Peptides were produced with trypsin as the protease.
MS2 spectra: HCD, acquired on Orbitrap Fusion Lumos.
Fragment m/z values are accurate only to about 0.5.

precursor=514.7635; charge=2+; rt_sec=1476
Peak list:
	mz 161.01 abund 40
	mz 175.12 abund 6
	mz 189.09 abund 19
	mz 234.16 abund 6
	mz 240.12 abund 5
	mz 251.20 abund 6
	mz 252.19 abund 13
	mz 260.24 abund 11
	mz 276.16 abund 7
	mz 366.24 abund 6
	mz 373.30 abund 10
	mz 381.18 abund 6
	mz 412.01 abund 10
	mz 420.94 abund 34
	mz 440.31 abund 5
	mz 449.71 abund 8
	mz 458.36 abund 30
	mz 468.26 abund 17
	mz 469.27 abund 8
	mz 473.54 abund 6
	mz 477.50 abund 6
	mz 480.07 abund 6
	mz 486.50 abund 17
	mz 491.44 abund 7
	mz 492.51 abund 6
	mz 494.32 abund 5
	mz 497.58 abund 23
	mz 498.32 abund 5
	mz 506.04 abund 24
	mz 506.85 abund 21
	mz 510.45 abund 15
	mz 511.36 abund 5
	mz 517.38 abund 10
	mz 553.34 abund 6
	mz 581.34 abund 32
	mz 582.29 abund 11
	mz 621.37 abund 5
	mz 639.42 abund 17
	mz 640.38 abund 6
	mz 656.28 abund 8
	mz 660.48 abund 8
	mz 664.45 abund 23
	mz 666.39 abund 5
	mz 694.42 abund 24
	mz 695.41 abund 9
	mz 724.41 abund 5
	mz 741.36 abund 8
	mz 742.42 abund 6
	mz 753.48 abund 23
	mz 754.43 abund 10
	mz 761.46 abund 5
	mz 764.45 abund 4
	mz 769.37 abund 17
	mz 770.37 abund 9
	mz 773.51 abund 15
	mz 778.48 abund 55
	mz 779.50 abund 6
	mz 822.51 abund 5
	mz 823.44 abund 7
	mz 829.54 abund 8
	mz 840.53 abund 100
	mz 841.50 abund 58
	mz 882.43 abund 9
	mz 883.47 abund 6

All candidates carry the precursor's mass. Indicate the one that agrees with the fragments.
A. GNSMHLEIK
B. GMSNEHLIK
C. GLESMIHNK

Which one? B, GMSNEHLIK.

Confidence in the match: confident, 99%
Fragment ions:
y2: 260.24
y3: 373.30
y4: 510.45
y5: 639.42
y6: 753.48
y7: 840.53
y7++: 420.94
y8++: 486.50
b2: 189.09
b3: 276.16
b6: 656.28
b7: 769.37
b8: 882.43
y5-H2O: 621.37
y7-H2O: 822.51
y7-NH3: 823.44
a2: 161.01
a7: 741.36
precursor-H2O++: 506.04
y4 M+1: 511.36
y5 M+1: 640.38
y6 M+1: 754.43
b7 M+1: 770.37
y7 M+1: 841.50
b8 M+1: 883.47